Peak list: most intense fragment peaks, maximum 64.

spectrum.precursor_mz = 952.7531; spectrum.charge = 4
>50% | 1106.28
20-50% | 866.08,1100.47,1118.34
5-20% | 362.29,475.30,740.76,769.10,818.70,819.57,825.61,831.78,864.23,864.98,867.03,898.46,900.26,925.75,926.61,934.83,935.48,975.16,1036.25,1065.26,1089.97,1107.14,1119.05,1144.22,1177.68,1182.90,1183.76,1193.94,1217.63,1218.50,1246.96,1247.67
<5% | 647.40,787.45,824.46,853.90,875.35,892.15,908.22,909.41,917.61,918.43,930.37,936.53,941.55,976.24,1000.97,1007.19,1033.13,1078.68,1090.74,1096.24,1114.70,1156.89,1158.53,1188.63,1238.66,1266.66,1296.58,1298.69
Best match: DYTLPLSQAEVVQEGNDVTLVGWGTQVHVLLEVAK
Match confidence: confident
Other contenders: none close
Monoisotopic mass: 3806.9731 Da
Precursor error: +2.7 ppm
Bond coverage: 14 of 34
Neutral mass: 3806.983 Da
Stretches of unproven order: D1-Y2, T3-L4, P5-L6, S7-Q8, A9-V11, N16-D17, T19-L20, W23-K35
Annotation: 740.76: y13^2 | 769.10: y14^2 +G | 818.70: y15^2 +V | 925.75: y17^2 +TL | 975.16: y18^2 +V | 1089.97: y20^2 +ND | 1118.34: y21^2 +G | 1182.90: y22^2 +E | 1246.96: y23^2 +Q | 831.78: y23^3 | 1036.25: y29^3 | 1106.28: y31^3 +PL | 1177.68: y33^3 +TL | 918.43: b8 | 1217.63: b11 +AEV | 475.30: b4-H2O | 1298.69: b12-H2O | 1218.50: b11 M+1

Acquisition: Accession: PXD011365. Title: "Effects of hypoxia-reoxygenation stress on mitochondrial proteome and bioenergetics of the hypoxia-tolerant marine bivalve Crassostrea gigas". The sample is from Magallana gigas. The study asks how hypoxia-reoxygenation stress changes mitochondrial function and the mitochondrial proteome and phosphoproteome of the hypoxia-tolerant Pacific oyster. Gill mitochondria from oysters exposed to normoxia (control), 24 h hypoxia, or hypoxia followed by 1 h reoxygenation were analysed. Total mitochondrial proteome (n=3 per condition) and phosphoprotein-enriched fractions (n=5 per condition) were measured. The sample: material: gill mitochondria; extract: phosphoprotein-enriched mitochondrial proteins. Protein digestion was performed with trypsin. Fragment masses are of low resolution, good to about 0.5 m/z.